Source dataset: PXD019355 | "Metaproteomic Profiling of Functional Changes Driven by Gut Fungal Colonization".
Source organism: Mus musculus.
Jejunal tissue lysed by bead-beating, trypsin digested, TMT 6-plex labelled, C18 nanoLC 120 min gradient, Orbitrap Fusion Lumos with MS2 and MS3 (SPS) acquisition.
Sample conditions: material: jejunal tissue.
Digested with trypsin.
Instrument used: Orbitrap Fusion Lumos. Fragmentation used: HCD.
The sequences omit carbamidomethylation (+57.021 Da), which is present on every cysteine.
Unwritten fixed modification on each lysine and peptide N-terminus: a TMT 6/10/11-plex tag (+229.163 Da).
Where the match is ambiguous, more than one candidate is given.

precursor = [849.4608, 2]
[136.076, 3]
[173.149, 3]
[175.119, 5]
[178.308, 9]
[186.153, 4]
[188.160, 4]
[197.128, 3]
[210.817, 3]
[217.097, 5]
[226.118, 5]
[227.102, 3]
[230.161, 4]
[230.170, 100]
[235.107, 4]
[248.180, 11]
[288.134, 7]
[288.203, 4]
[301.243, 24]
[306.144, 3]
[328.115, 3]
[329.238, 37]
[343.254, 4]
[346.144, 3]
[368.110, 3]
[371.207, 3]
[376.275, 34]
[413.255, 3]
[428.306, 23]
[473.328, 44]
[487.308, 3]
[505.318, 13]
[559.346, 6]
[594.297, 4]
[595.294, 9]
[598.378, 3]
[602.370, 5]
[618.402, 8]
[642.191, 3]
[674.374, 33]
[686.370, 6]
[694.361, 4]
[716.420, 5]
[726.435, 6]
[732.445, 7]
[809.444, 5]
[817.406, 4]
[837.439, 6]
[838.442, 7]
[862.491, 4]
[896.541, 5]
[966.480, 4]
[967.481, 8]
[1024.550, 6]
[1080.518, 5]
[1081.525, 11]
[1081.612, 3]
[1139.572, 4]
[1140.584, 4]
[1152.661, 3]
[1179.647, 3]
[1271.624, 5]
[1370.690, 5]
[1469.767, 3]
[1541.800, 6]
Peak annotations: 376.275 -> y1; 505.318 -> y2; 618.402 -> y3; 732.445 -> y4; 1024.550 -> y6; 1139.572 -> y7; 329.238 -> b1; 428.306 -> b2; 559.346 -> b3; 674.374 -> b4; 837.439 -> b5; 966.480 -> b6; 1080.518 -> b7; 487.308 -> y2-H2O; 301.243 -> a1; 809.444 -> a5; 346.144 -> int. VMD; 136.076 -> imm. Y; 230.170 -> whole tag; 1140.584 -> y7 iso1
Match: VVMDYENLEK
Est. probability: 99%
Also possible: nothing close
Modifications: only the fixed ones | Formula: C70[13C]8H126N14[15N]2O23S | Calculated monoisotopic mass: 1696.9112 Da | Precursor error: -2.4 ppm | Intensity explained: 57% | Cleavages seen: 9 of 9 | Measured neutral mass: 1696.907 Da | Stretches of unproven order: none